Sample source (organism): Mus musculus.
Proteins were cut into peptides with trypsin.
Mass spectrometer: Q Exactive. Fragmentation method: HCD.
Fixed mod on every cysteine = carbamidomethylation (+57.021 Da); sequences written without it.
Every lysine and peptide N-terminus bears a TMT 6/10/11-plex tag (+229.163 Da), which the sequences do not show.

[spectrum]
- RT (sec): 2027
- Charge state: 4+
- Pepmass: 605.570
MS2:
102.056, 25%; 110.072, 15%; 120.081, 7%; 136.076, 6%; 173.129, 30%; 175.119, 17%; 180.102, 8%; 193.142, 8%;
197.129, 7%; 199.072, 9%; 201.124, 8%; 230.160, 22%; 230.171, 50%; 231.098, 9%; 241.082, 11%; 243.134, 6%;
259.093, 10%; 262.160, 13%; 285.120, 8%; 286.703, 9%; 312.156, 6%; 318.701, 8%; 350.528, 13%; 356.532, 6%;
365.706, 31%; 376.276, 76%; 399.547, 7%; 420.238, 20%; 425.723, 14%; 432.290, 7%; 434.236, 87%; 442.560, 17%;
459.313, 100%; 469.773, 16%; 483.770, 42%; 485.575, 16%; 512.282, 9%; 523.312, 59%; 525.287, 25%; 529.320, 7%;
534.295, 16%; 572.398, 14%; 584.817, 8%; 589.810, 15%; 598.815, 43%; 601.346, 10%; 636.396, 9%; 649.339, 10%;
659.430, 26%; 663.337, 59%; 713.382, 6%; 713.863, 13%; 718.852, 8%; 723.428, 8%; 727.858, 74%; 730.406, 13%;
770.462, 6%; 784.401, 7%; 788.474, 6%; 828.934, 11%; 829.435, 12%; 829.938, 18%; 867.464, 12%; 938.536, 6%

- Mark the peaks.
  - y1 +K, 376.276
- y2 +M[+15.9949], 523.312
- y2²⁺, 262.160
- y3 +L, 636.396
- y3²⁺, 318.701
- y4 +S, 723.428
- b5, 730.406
- b5²⁺, 365.706
- b6 +H, 867.464
- b6²⁺, 434.236
- b7²⁺ +V, 483.770
- b8²⁺ +T, 534.295
- b8³⁺, 356.532
- b9²⁺ +E, 598.815
- b9³⁺, 399.547
- b10²⁺ +E, 663.337
- b10³⁺, 442.560
- b11²⁺ +E, 727.858
- b11³⁺, 485.575
- b12²⁺ +I, 784.401
- y2-CH4SO, 459.313
- y2-CH4SO²⁺, 230.160
- y3-CH4SO, 572.398
- y3-CH4SO²⁺, 286.703
- y4-CH4SO, 659.430
- y5-CH4SO, 788.474
- b5-NH3, 713.382
- b6-NH3²⁺, 425.723
- b8-H2O²⁺, 525.287
- b9-H2O²⁺, 589.810
- b11-H2O²⁺, 718.852
- int. VT-CO, 173.129
- int. VT, 201.124
- int. TE, 231.098
- int. EE-H2O, 241.082
- int. EI, 243.134
- int. EE, 259.093
- Imm-E, 102.056
- Imm-H, 110.072
- tag ion, 230.171

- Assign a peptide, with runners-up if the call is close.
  {"RASGEHVTEEEIESLM[+15.9949]K": "99%"}

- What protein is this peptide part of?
  Troponin C, skeletal muscle (Tnnc2, P20801), residues 121 to 137.